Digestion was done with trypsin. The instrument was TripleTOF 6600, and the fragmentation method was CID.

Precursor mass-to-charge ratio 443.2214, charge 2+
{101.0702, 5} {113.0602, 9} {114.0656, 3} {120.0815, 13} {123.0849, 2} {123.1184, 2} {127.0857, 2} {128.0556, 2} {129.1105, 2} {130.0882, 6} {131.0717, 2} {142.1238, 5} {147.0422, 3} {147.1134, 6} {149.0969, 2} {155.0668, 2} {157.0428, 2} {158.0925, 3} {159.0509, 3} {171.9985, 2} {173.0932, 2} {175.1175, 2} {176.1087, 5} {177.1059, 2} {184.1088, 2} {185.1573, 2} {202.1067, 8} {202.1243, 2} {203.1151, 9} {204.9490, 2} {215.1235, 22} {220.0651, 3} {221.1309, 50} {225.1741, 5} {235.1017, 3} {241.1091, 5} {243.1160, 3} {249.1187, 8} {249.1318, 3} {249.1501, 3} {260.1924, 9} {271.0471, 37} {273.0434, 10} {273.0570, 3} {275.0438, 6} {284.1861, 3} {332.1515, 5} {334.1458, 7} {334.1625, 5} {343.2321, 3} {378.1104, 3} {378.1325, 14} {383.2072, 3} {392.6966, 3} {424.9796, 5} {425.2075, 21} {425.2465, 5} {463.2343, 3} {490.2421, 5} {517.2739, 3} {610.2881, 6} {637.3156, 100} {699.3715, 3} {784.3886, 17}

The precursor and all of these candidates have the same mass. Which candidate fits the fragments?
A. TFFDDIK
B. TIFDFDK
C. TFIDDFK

Best fit: A
The b and y ion matches total 7 for A, 3 for B and 5 for C.

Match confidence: 85%
Fragment ions: 120.0815 F immonium; 130.0882 y1-NH3; 147.1134 y1; 221.1309 a2; 249.1187 b2; 260.1924 y2; 392.6966 y6²⁺; 490.2421 y4; 637.3156 y5; 784.3886 y6